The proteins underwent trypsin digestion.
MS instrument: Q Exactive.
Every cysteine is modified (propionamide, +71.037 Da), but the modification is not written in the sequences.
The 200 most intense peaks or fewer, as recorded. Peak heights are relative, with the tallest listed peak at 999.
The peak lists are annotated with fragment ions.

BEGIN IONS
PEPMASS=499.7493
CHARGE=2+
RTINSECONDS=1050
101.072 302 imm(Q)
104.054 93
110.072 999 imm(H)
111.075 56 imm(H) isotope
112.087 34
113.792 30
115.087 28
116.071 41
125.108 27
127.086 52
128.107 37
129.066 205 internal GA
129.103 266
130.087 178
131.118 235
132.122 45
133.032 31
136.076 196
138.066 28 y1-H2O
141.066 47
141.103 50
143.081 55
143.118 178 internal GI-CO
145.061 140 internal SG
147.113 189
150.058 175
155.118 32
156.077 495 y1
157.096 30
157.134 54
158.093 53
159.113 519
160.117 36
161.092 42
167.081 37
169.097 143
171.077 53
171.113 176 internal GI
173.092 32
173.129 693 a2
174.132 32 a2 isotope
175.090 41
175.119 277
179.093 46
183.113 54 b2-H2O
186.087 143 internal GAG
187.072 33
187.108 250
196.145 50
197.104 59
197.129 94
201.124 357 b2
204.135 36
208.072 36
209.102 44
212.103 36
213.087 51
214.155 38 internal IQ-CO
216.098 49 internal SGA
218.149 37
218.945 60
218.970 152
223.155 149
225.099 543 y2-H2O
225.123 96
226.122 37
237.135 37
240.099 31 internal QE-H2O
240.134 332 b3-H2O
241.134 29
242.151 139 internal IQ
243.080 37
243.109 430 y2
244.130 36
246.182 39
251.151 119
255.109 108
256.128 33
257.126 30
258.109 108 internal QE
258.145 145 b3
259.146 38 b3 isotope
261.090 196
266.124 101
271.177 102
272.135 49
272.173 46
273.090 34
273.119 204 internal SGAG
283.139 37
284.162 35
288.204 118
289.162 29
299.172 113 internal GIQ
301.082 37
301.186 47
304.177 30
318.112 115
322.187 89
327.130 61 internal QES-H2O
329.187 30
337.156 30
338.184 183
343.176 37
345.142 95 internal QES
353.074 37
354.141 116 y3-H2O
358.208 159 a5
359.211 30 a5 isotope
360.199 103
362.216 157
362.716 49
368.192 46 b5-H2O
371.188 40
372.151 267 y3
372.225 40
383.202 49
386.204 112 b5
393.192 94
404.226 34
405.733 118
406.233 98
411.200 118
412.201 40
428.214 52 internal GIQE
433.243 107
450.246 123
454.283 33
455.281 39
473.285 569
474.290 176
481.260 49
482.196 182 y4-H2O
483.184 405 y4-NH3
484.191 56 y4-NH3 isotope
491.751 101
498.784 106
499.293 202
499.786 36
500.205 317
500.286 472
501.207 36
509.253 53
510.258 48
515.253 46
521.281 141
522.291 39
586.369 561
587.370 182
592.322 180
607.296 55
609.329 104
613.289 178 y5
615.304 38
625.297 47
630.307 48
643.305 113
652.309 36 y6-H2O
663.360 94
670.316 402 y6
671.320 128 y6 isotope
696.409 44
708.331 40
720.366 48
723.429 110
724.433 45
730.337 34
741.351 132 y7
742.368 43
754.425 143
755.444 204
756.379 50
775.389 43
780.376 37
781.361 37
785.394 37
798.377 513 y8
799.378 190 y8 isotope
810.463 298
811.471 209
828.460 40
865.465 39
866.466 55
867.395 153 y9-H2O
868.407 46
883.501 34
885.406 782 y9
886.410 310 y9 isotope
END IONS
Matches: {"ISGAGIQESH": 0.99}
Molecular formula: C41H67N13O16; Monoisotopic mass: 997.4829 Da; Precursor error: +1.2 ppm; Order not fixed by the main ion series: I6-Q7